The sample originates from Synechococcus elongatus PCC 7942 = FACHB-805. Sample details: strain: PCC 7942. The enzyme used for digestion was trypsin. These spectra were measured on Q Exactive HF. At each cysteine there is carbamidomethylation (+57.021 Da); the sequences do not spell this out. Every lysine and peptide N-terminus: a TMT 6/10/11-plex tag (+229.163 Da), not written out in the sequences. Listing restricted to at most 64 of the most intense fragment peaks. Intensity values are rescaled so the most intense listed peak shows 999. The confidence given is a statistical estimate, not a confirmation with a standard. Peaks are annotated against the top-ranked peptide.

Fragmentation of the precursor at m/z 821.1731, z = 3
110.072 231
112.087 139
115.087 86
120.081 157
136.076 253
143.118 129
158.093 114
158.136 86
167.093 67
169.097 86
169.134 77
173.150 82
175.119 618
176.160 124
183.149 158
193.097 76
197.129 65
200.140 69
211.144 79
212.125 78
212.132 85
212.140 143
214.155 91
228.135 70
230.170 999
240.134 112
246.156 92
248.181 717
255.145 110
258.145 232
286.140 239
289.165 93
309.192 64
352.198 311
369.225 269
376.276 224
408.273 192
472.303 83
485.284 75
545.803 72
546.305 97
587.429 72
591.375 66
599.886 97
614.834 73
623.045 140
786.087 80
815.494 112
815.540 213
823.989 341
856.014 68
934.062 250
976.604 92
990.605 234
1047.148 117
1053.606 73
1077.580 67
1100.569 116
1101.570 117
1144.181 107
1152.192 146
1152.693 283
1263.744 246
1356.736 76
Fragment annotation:
175.12,y(1) +R
369.23,y(3) +PP
1053.61,y(10)
1263.74,y(12) +PI
823.99,y(15)^2+ +QVR
587.43,b(1) +K
815.54,b(3) +LD
408.27,b(3)^2+
472.30,b(4)^2+ +Q
599.89,b(6)^2+ +VR
856.01,b(11)^2+
934.06,b(13)^2+ +VG
990.61,b(14)^2+ +L
1047.15,b(15)^2+ +L
158.09,y(1)-17
255.15,y(2)-17
352.20,y(3)-17
591.38,b(6)-17^2+
815.49,p-17^3+
112.09,imm R-17
230.17,cleaved tag
Call: KLDQVRPISSQVGLLPPR
Confidence: very strong
Mods: only the fixed ones; Molecular formula: C105[13C]8H195N29[15N]2O29; Error: +1.2 ppm; Intensity explained: 46%; Cleavages seen: 10 of 17; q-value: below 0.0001; Measured neutral mass: 2460.497 Da; Order not shown by the fragments: L2-D3, V5-R6, P7-I8, S9-Q11, V12-G13